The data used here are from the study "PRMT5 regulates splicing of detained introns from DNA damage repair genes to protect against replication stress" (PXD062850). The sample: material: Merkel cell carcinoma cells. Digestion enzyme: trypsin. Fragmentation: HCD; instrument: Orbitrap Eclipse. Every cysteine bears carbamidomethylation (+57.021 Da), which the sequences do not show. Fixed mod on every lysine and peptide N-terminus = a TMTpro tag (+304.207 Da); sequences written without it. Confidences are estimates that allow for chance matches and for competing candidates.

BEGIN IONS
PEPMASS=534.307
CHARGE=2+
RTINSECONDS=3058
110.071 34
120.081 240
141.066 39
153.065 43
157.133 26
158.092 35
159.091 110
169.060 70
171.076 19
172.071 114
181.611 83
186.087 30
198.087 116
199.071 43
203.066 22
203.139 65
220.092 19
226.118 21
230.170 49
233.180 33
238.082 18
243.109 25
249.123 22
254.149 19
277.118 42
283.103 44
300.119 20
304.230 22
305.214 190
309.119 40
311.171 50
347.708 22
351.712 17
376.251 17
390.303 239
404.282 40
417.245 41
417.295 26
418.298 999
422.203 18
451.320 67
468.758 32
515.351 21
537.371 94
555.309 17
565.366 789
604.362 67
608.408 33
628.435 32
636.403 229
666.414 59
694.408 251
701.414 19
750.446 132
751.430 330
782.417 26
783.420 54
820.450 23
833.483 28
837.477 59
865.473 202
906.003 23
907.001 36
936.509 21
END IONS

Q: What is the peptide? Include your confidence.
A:
* LFEGNAL, 0.95

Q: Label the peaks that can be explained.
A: y2 203.139; b1 418.298; b2 565.366; b3 694.408; b4 751.430; b5 865.473; b6 936.509; a1 390.303; a2 537.371; a3 666.414; a5 837.477; int. NA-CO 158.092; int. GN 172.071; int. NA 186.087; int. GNA 243.109; int. FE-CO 249.123; int. FE 277.118; imm F 120.081; cleaved tag 305.214